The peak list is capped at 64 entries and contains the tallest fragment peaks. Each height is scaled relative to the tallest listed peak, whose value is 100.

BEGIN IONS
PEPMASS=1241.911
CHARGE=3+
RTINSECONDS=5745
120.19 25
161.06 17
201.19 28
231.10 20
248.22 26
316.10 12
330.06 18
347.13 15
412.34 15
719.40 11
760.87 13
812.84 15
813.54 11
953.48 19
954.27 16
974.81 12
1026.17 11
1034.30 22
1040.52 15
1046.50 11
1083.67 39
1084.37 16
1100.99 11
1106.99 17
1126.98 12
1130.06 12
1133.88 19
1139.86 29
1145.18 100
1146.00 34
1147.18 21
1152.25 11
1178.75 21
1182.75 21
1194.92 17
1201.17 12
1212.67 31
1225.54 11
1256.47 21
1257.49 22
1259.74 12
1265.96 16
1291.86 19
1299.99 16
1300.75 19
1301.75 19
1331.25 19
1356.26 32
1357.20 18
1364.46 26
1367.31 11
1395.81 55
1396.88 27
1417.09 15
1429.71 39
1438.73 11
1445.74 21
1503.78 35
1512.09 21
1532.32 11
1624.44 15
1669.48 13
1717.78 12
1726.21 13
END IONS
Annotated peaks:
y2 161.06
y25²⁺ 1331.25
b3 347.13
b7 719.40
b25²⁺ 1299.99
b26²⁺ 1364.46
b32²⁺ 1726.21
b3-NH3 330.06
b10-NH3 1046.50
a2 248.22
y20²⁺ or y31³⁺ 1083.67
b34³⁺ or y23²⁺ 1212.67
y13 or y27²⁺ 1438.73
imm F 120.19
Proposed sequence: QFAESVGENTVHGSDSADNARLEIAQFFNEADIAA
Confidence in the match: fairly high
Molecular formula: C159H239N45O59
Backbone bonds with an ion: 7 of 34
From protein: Nucleoside diphosphate kinase (ndk, A9W4A4)
Protein's organism: Methylorubrum extorquens
Neutral mass: 3722.711 Da

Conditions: Source organism: Methylorubrum extorquens PA1. Protease: trypsin. Tandem mass spectra were obtained on Orbitrap Fusion by means of HCD fragmentation. MS2 resolution: low (0.5 m/z tolerance).